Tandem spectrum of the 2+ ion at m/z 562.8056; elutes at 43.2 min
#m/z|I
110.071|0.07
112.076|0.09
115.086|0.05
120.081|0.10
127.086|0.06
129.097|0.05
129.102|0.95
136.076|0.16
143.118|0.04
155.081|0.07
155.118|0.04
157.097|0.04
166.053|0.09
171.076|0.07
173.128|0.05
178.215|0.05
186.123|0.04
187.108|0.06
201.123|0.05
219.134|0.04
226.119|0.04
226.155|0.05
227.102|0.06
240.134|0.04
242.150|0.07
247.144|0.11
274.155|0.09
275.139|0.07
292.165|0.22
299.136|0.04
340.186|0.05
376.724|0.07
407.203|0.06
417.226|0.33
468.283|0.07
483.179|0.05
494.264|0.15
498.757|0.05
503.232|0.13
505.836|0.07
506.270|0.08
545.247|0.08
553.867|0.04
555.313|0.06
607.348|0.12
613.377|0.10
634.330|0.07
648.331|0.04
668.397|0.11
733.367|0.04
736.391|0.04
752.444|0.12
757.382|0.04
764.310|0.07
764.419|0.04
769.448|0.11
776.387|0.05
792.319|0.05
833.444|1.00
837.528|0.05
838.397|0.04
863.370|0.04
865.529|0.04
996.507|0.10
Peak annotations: y1 +M[+15.9949] 166.053 | y4 +KSL 494.264 | y5 +I 607.348 | y6 +E 736.391 | y7 +P 833.444 | y7++ 417.226 | y8 +Y 996.507 | y8++ 498.757 | b2 +KY 292.165 | y7-CH4SO 769.448 | b2-H2O 274.155 | b2-NH3 275.139 | int(PEI) 340.186 | int(PEIK) 468.283 | int(PEIKS) 555.313 | int(PEIKSL) 668.397 | imm. Y 136.076
Possible identities:
1. KYPEIKSLM[+15.9949] (confidence 99%)
Mods: oxidation on M9 | Elemental formula: C51H85N11O15S | Mass error: +1.7 ppm | Cleavages seen: 6 of 8 | Source protein: Sphingolipid delta(4)-desaturase DES1 (DEGS1, O15121) | Residues: 29-37 | Neutral mass: 1123.597 Da | Order not fixed by the main ion series: K6-L8

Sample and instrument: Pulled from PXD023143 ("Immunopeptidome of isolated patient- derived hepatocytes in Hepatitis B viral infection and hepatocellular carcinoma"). The biological material was derived from Homo sapiens. Sample details: extract: HLA-I bound peptides (immunoprecipitation). The experiment did not involve protease digestion of the sample. Instrument = Orbitrap Fusion Lumos; fragmentation = HCD.